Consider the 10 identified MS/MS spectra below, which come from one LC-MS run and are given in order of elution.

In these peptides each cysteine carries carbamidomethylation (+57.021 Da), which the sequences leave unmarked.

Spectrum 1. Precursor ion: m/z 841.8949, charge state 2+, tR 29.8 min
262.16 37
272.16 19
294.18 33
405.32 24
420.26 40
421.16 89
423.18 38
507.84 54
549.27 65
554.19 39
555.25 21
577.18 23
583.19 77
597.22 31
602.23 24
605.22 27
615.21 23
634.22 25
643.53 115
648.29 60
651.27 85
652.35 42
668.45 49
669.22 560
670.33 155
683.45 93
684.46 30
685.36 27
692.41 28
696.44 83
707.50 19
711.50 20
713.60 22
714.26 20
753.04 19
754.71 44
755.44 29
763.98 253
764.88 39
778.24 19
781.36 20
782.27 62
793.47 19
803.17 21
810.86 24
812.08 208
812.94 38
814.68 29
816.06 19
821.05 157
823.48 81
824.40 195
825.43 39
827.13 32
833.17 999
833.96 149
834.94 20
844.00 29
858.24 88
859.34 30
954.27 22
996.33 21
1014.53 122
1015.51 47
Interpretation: AGPGDRDPPSRGEESR - 90%
Calculated monoisotopic mass: 1681.7768 Da; Intensity explained: 44%; Bond coverage: 5 of 15; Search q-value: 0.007
Identified fragments:
262.16 37 y2
272.16 19 ?
294.18 33 ?
405.32 24 ?
420.26 40 ?
421.16 89 ?
423.18 38 ?
507.84 54 ?
549.27 65 ?
554.19 39 b6
555.25 21 ?
577.18 23 y5
583.19 77 ?
597.22 31 ?
602.23 24 ?
605.22 27 ?
615.21 23 ?
634.22 25 ?
643.53 115 y11^2+
648.29 60 ?
651.27 85 b7-H2O
652.35 42 ?
668.45 49 ?
669.22 560 b7
670.33 155 b7 iso1
683.45 93 ?
684.46 30 ?
685.36 27 ?
692.41 28 ?
696.44 83 ?
707.50 19 ?
711.50 20 ?
713.60 22 ?
714.26 20 ?
753.04 19 ?
754.71 44 ?
755.44 29 ?
763.98 253 ?
764.88 39 ?
778.24 19 ?
781.36 20 ?
782.27 62 ?
793.47 19 ?
803.17 21 ?
810.86 24 ?
812.08 208 ?
812.94 38 ?
814.68 29 ?
816.06 19 ?
821.05 157 ?
823.48 81 ?
824.40 195 ?
825.43 39 ?
827.13 32 ?
833.17 999 prec-H2O^2+
833.96 149 ?
834.94 20 ?
844.00 29 ?
858.24 88 ?
859.34 30 ?
954.27 22 ?
996.33 21 ?
1014.53 122 y9
1015.51 47 y9 iso1

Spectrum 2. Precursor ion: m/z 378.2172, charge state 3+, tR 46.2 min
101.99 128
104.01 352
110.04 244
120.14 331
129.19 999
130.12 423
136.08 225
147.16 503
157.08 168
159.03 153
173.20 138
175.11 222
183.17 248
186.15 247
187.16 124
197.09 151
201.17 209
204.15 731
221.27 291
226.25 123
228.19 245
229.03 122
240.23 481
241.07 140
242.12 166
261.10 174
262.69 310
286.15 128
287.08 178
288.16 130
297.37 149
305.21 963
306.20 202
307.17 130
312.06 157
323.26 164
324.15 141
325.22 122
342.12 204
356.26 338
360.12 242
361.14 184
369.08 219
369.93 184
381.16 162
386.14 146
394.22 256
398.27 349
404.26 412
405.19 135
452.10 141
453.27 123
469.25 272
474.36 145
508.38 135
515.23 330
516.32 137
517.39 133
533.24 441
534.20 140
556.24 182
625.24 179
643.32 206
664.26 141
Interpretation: VKQLMEVTGK - 99%
Calculated monoisotopic mass: 1131.6322 Da; Intensity explained: 38%; Bond coverage: 8 of 9; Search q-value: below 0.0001
Identified fragments:
101.99 128 ?
104.01 352 immonium M
110.04 244 ?
120.14 331 ?
129.19 999 y1-H2O
130.12 423 ?
136.08 225 ?
147.16 503 y1
157.08 168 ?
159.03 153 ?
173.20 138 ?
175.11 222 ?
183.17 248 ?
186.15 247 y2-H2O
187.16 124 ?
197.09 151 ?
201.17 209 ?
204.15 731 y2
221.27 291 ?
226.25 123 ?
228.19 245 b2
229.03 122 ?
240.23 481 ?
241.07 140 ?
242.12 166 ?
261.10 174 ?
262.69 310 ?
286.15 128 ?
287.08 178 ?
288.16 130 ?
297.37 149 ?
305.21 963 y3
306.20 202 ?
307.17 130 ?
312.06 157 ?
323.26 164 ?
324.15 141 ?
325.22 122 ?
342.12 204 ?
356.26 338 b3
360.12 242 ?
361.14 184 ?
369.08 219 ?
369.93 184 ?
381.16 162 ?
386.14 146 ?
394.22 256 ?
398.27 349 ?
404.26 412 y4
405.19 135 y4 iso1
452.10 141 ?
453.27 123 ?
469.25 272 b4
474.36 145 ?
508.38 135 ?
515.23 330 ?
516.32 137 ?
517.39 133 ?
533.24 441 y5
534.20 140 y5 iso1
556.24 182 ?
625.24 179 ?
643.32 206 ?
664.26 141 y6

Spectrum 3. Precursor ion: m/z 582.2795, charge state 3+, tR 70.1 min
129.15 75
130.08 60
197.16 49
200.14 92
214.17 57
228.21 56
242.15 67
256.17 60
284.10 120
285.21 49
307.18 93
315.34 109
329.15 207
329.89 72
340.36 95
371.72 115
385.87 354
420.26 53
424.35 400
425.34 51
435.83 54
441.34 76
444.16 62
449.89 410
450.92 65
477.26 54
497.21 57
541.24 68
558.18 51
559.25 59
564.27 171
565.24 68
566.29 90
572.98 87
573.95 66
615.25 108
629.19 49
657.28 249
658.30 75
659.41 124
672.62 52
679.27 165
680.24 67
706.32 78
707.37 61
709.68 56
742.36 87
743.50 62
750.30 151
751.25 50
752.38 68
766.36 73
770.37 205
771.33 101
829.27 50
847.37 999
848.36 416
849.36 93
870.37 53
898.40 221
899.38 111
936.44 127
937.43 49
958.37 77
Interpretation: GRPWCLQPADSGLCK - 99%
Calculated monoisotopic mass: 1743.8185 Da; Intensity explained: 68%; Bond coverage: 11 of 14; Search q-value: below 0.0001
Identified fragments:
129.15 75 y1-H2O
130.08 60 ?
197.16 49 b2-NH3
200.14 92 ?
214.17 57 b2
228.21 56 ?
242.15 67 ?
256.17 60 ?
284.10 120 ?
285.21 49 ?
307.18 93 y2
315.34 109 ?
329.15 207 b5^2+
329.89 72 ?
340.36 95 y6^2+
371.72 115 ?
385.87 354 b6^2+
420.26 53 y3
424.35 400 y8^2+
425.34 51 ?
435.83 54 ?
441.34 76 ?
444.16 62 ?
449.89 410 b7^2+
450.92 65 ?
477.26 54 y4
497.21 57 b4
541.24 68 ?
558.18 51 ?
559.25 59 ?
564.27 171 y5
565.24 68 y5 iso1
566.29 90 ?
572.98 87 ?
573.95 66 ?
615.25 108 ?
629.19 49 ?
657.28 249 b5
658.30 75 b5 iso1
659.41 124 ?
672.62 52 ?
679.27 165 y6
680.24 67 y6 iso1
706.32 78 ?
707.37 61 ?
709.68 56 ?
742.36 87 a6
743.50 62 ?
750.30 151 y7
751.25 50 y7 iso1
752.38 68 b6-H2O
766.36 73 y13^2+
770.37 205 b6
771.33 101 b6 iso1
829.27 50 ?
847.37 999 y8
848.36 416 y8 iso1
849.36 93 ?
870.37 53 ?
898.40 221 b7
899.38 111 b7 iso1
936.44 127 ?
937.43 49 ?
958.37 77 y9-NH3

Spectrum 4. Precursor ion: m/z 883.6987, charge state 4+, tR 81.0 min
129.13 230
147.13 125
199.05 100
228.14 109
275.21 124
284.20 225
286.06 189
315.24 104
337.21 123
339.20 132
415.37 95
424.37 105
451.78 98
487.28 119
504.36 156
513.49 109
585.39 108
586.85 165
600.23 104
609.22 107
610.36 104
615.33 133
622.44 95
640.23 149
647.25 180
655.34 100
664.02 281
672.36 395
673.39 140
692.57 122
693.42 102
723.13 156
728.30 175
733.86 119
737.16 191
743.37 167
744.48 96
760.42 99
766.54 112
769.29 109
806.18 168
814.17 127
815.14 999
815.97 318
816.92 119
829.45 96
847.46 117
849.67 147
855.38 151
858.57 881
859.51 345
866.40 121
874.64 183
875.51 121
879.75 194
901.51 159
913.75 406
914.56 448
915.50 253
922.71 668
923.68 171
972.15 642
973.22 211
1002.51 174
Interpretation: LSTPLQTNCTASESVVQSPSVATTASPATKEQIK - 90%
Calculated monoisotopic mass: 3530.7774 Da; Intensity explained: 39%; Bond coverage: 9 of 33; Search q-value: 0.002
Identified fragments:
129.13 230 y1-H2O
147.13 125 y1
199.05 100 ?
228.14 109 ?
275.21 124 ?
284.20 225 b3-H2O
286.06 189 ?
315.24 104 ?
337.21 123 ?
339.20 132 ?
415.37 95 ?
424.37 105 ?
451.78 98 ?
487.28 119 ?
504.36 156 ?
513.49 109 ?
585.39 108 ?
586.85 165 ?
600.23 104 ?
609.22 107 ?
610.36 104 ?
615.33 133 ?
622.44 95 b6-H2O
640.23 149 b6
647.25 180 ?
655.34 100 ?
664.02 281 ?
672.36 395 ?
673.39 140 ?
692.57 122 ?
693.42 102 ?
723.13 156 ?
728.30 175 ?
733.86 119 ?
737.16 191 ?
743.37 167 ?
744.48 96 ?
760.42 99 ?
766.54 112 y15^2+
769.29 109 ?
806.18 168 ?
814.17 127 ?
815.14 999 y16^2+
815.97 318 ?
816.92 119 ?
829.45 96 ?
847.46 117 ?
849.67 147 ?
855.38 151 b8
858.57 881 y17^2+
859.51 345 ?
866.40 121 ?
874.64 183 ?
875.51 121 ?
879.75 194 ?
901.51 159 ?
913.75 406 ?
914.56 448 y8
915.50 253 y8 iso1
922.71 668 y18^2+
923.68 171 ?
972.15 642 y19^2+
973.22 211 ?
1002.51 174 ?

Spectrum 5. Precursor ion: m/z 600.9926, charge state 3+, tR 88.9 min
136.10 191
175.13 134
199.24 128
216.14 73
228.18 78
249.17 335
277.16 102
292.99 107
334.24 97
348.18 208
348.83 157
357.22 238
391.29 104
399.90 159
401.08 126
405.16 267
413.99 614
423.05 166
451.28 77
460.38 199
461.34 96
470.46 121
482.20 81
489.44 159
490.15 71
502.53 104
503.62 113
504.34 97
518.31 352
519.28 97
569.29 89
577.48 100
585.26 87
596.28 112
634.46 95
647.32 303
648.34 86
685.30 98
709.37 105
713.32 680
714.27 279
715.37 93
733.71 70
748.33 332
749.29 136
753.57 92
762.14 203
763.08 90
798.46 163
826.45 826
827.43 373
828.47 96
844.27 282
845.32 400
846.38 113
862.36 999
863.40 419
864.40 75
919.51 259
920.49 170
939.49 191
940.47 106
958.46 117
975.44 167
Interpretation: MRIPSQLLNTELTER - 99%
Calculated monoisotopic mass: 1799.9564 Da; Intensity explained: 55%; Bond coverage: 9 of 14; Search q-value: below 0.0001
Identified fragments:
136.10 191 ?
175.13 134 y1
199.24 128 ?
216.14 73 ?
228.18 78 ?
249.17 335 ?
277.16 102 ?
292.99 107 ?
334.24 97 ?
348.18 208 ?
348.83 157 ?
357.22 238 b6^2+
391.29 104 ?
399.90 159 ?
401.08 126 ?
405.16 267 y3
413.99 614 b7^2+
423.05 166 ?
451.28 77 ?
460.38 199 ?
461.34 96 ?
470.46 121 b8^2+
482.20 81 ?
489.44 159 ?
490.15 71 ?
502.53 104 ?
503.62 113 ?
504.34 97 ?
518.31 352 y4
519.28 97 y4 iso1
569.29 89 ?
577.48 100 ?
585.26 87 b5
596.28 112 ?
634.46 95 ?
647.32 303 y5
648.34 86 y5 iso1
685.30 98 a6
709.37 105 ?
713.32 680 b6
714.27 279 b6 iso1
715.37 93 ?
733.71 70 ?
748.33 332 y6
749.29 136 y6 iso1
753.57 92 ?
762.14 203 ?
763.08 90 ?
798.46 163 ?
826.45 826 b7
827.43 373 b7 iso1
828.47 96 ?
844.27 282 ?
845.32 400 ?
846.38 113 ?
862.36 999 y7
863.40 419 y7 iso1
864.40 75 ?
919.51 259 ?
920.49 170 ?
939.49 191 b8
940.47 106 b8 iso1
958.46 117 y8-NH3
975.44 167 y8

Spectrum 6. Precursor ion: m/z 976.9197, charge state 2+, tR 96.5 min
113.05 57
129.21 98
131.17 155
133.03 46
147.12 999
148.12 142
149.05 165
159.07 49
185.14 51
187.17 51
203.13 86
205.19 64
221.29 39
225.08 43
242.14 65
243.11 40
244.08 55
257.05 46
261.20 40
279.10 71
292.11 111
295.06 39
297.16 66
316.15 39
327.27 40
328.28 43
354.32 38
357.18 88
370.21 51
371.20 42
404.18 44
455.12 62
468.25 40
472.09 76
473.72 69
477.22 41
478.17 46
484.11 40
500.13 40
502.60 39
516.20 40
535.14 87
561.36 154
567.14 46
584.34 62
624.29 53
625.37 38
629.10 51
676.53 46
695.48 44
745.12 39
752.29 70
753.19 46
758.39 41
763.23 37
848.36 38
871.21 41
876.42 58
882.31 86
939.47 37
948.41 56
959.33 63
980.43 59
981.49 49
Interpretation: MCNELDLENSADWEVK - 99%
Calculated monoisotopic mass: 1951.8292 Da; Intensity explained: 37%; Bond coverage: 7 of 15; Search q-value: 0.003
Identified fragments:
113.05 57 ?
129.21 98 y1-H2O
131.17 155 ?
133.03 46 ?
147.12 999 y1
148.12 142 ?
149.05 165 ?
159.07 49 immonium W
185.14 51 ?
187.17 51 ?
203.13 86 ?
205.19 64 ?
221.29 39 ?
225.08 43 ?
242.14 65 ?
243.11 40 ?
244.08 55 ?
257.05 46 ?
261.20 40 ?
279.10 71 ?
292.11 111 b2
295.06 39 ?
297.16 66 ?
316.15 39 ?
327.27 40 ?
328.28 43 ?
354.32 38 ?
357.18 88 y3-H2O
370.21 51 ?
371.20 42 ?
404.18 44 ?
455.12 62 ?
468.25 40 ?
472.09 76 ?
473.72 69 ?
477.22 41 ?
478.17 46 ?
484.11 40 ?
500.13 40 ?
502.60 39 ?
516.20 40 ?
535.14 87 b4
561.36 154 y4
567.14 46 ?
584.34 62 ?
624.29 53 ?
625.37 38 ?
629.10 51 ?
676.53 46 ?
695.48 44 ?
745.12 39 ?
752.29 70 ?
753.19 46 ?
758.39 41 ?
763.23 37 b6
848.36 38 a7
871.21 41 ?
876.42 58 b7
882.31 86 ?
939.47 37 ?
948.41 56 y8
959.33 63 ?
980.43 59 ?
981.49 49 ?

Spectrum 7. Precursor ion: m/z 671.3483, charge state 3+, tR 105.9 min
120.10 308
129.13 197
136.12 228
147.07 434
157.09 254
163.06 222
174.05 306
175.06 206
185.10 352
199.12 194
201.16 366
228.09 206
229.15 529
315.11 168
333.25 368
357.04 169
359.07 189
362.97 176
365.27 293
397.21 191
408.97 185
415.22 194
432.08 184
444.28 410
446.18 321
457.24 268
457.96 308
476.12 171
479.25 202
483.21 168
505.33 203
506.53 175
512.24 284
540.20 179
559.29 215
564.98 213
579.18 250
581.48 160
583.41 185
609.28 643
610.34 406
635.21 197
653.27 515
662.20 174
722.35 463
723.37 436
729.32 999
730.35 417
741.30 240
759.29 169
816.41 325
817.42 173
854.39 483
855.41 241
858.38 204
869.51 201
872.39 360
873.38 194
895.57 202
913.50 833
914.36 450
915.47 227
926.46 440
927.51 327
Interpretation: GPCTLETLINPSPSIVDAK - 99%
Calculated monoisotopic mass: 2011.0296 Da; Intensity explained: 36%; Bond coverage: 9 of 18; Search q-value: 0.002
Identified fragments:
120.10 308 ?
129.13 197 ?
136.12 228 ?
147.07 434 y1
157.09 254 ?
163.06 222 ?
174.05 306 ?
175.06 206 ?
185.10 352 ?
199.12 194 ?
201.16 366 ?
228.09 206 ?
229.15 529 ?
315.11 168 b3
333.25 368 y3
357.04 169 ?
359.07 189 ?
362.97 176 ?
365.27 293 y7^2+
397.21 191 ?
408.97 185 ?
415.22 194 y4-NH3
432.08 184 y4
444.28 410 ?
446.18 321 ?
457.24 268 y9^2+
457.96 308 ?
476.12 171 ?
479.25 202 ?
483.21 168 ?
505.33 203 ?
506.53 175 ?
512.24 284 ?
540.20 179 ?
559.29 215 ?
564.98 213 ?
579.18 250 ?
581.48 160 ?
583.41 185 ?
609.28 643 ?
610.34 406 ?
635.21 197 ?
653.27 515 ?
662.20 174 ?
722.35 463 ?
723.37 436 ?
729.32 999 y7
730.35 417 y7 iso1
741.30 240 b7-H2O
759.29 169 b7
816.41 325 y8
817.42 173 y8 iso1
854.39 483 b8-H2O
855.41 241 b8-H2O iso1
858.38 204 ?
869.51 201 ?
872.39 360 b8
873.38 194 b8 iso1
895.57 202 ?
913.50 833 y9
914.36 450 y9 iso1
915.47 227 ?
926.46 440 ?
927.51 327 ?

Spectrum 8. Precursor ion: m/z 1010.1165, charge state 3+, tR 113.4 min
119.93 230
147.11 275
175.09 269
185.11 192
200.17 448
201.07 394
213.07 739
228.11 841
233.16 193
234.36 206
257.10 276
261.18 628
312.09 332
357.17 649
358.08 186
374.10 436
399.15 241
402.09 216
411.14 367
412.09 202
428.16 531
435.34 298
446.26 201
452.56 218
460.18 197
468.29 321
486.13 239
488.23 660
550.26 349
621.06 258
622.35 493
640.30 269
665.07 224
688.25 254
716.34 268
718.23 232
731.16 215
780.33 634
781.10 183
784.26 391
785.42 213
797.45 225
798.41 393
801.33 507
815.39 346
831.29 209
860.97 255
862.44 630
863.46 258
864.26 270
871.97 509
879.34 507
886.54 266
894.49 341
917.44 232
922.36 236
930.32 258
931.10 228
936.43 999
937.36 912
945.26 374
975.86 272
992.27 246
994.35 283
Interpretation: NLEAPYIPDVSSPSDTSNFDVDDDM(ox)LR - 99%
Calculated monoisotopic mass: 3027.3291 Da; Intensity explained: 30%; Bond coverage: 12 of 26; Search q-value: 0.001
Identified fragments:
119.93 230 immonium F
147.11 275 ?
175.09 269 y1
185.11 192 ?
200.17 448 a2
201.07 394 ?
213.07 739 ?
228.11 841 b2
233.16 193 ?
234.36 206 ?
257.10 276 ?
261.18 628 ?
312.09 332 ?
357.17 649 b3
358.08 186 b3 iso1
374.10 436 ?
399.15 241 ?
402.09 216 ?
411.14 367 b4-NH3
412.09 202 ?
428.16 531 b4
435.34 298 y3
446.26 201 ?
452.56 218 ?
460.18 197 ?
468.29 321 ?
486.13 239 ?
488.23 660 ?
550.26 349 y4
621.06 258 ?
622.35 493 ?
640.30 269 ?
665.07 224 ?
688.25 254 b6
716.34 268 ?
718.23 232 ?
731.16 215 ?
780.33 634 y6
781.10 183 ?
784.26 391 ?
785.42 213 ?
797.45 225 ?
798.41 393 ?
801.33 507 b7
815.39 346 ?
831.29 209 ?
860.97 255 ?
862.44 630 ?
863.46 258 ?
864.26 270 ?
871.97 509 y15^2+
879.34 507 y7
886.54 266 ?
894.49 341 ?
917.44 232 ?
922.36 236 ?
930.32 258 ?
931.10 228 ?
936.43 999 ?
937.36 912 ?
945.26 374 ?
975.86 272 ?
992.27 246 ?
994.35 283 y8

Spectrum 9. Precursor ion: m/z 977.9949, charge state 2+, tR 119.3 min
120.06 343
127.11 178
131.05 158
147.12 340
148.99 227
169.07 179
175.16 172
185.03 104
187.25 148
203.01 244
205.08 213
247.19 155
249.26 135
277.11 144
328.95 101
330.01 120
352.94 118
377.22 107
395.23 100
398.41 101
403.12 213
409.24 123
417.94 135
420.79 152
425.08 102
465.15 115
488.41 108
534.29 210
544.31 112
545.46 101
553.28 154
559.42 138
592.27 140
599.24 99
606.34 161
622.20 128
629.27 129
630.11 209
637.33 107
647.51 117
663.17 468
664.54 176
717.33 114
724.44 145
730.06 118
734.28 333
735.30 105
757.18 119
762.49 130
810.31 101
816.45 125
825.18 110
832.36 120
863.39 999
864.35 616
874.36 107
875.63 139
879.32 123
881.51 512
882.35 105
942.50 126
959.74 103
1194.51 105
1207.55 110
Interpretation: LGFTDLNLAEFAGSGSTVR - 99%
Calculated monoisotopic mass: 1953.9796 Da; Intensity explained: 25%; Bond coverage: 8 of 18; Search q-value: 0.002
Identified fragments:
120.06 343 immonium F
127.11 178 ?
131.05 158 ?
147.12 340 ?
148.99 227 ?
169.07 179 ?
175.16 172 y1
185.03 104 ?
187.25 148 ?
203.01 244 ?
205.08 213 ?
247.19 155 ?
249.26 135 ?
277.11 144 ?
328.95 101 ?
330.01 120 ?
352.94 118 ?
377.22 107 ?
395.23 100 ?
398.41 101 ?
403.12 213 ?
409.24 123 ?
417.94 135 ?
420.79 152 ?
425.08 102 ?
465.15 115 ?
488.41 108 ?
534.29 210 b5
544.31 112 ?
545.46 101 ?
553.28 154 ?
559.42 138 ?
592.27 140 ?
599.24 99 ?
606.34 161 y6
622.20 128 ?
629.27 129 b6-H2O
630.11 209 ?
637.33 107 ?
647.51 117 ?
663.17 468 y7
664.54 176 ?
717.33 114 y8-NH3
724.44 145 ?
730.06 118 ?
734.28 333 y8
735.30 105 y8 iso1
757.18 119 ?
762.49 130 ?
810.31 101 ?
816.45 125 ?
825.18 110 ?
832.36 120 ?
863.39 999 ?
864.35 616 ?
874.36 107 b8
875.63 139 ?
879.32 123 ?
881.51 512 y9
882.35 105 y9 iso1
942.50 126 ?
959.74 103 ?
1194.51 105 y12
1207.55 110 ?

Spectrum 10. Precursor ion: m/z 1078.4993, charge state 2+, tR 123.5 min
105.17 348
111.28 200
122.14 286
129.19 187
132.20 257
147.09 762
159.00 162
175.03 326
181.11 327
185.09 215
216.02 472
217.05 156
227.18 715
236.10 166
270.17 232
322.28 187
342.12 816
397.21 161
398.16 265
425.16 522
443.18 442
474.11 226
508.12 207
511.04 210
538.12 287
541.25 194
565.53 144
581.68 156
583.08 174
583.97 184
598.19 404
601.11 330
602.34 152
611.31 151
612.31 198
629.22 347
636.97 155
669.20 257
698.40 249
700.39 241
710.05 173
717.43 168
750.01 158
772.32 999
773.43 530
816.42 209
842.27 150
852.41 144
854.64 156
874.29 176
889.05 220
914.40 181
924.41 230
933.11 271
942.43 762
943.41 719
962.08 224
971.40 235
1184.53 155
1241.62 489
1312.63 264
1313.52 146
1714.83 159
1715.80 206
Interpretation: SQPEDTWAGLEGISFSEFR - 99%
Calculated monoisotopic mass: 2154.9858 Da; Intensity explained: 37%; Bond coverage: 11 of 18; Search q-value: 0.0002
Identified fragments:
105.17 348 ?
111.28 200 ?
122.14 286 ?
129.19 187 ?
132.20 257 ?
147.09 762 ?
159.00 162 immonium W
175.03 326 y1
181.11 327 ?
185.09 215 ?
216.02 472 b2
217.05 156 ?
227.18 715 ?
236.10 166 ?
270.17 232 ?
322.28 187 y2
342.12 816 ?
397.21 161 ?
398.16 265 ?
425.16 522 b4-NH3
443.18 442 ?
474.11 226 ?
508.12 207 ?
511.04 210 ?
538.12 287 y4
541.25 194 ?
565.53 144 ?
581.68 156 ?
583.08 174 ?
583.97 184 y10-H2O^2+
598.19 404 ?
601.11 330 ?
602.34 152 ?
611.31 151 ?
612.31 198 y11-H2O^2+
629.22 347 ?
636.97 155 ?
669.20 257 ?
698.40 249 ?
700.39 241 ?
710.05 173 ?
717.43 168 ?
750.01 158 y13^2+
772.32 999 y6
773.43 530 y6 iso1
816.42 209 ?
842.27 150 ?
852.41 144 ?
854.64 156 ?
874.29 176 ?
889.05 220 ?
914.40 181 ?
924.41 230 y8-H2O
933.11 271 ?
942.43 762 y8
943.41 719 ?
962.08 224 y17-H2O^2+
971.40 235 y17^2+
1184.53 155 y10
1241.62 489 y11
1312.63 264 y12
1313.52 146 y12 iso1
1714.83 159 y15
1715.80 206 y15 iso1

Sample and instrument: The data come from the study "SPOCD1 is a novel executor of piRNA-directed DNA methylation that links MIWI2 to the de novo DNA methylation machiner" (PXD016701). Derived from Mus musculus. The study asks how the piRNA-guided protein MIWI2 directs de novo DNA methylation of young transposable elements in male foetal germ cells. Anti-HA affinity purifications from foetal testes of mice carrying HA-tagged SPOCD1 were compared with the same purification from wild-type testes to find SPOCD1-associated proteins, with lysates treated with benzonase. Conditions of this sample: material: foetal testis; time: embryonic day 16.5; genotype: wild type; treatment: benzonase; extract: anti-HA immunoprecipitation. The digestion used trypsin. MS2 spectra: HCD, acquired on Orbitrap Fusion Lumos. The fragment scans are low resolution (about ±0.5 m/z).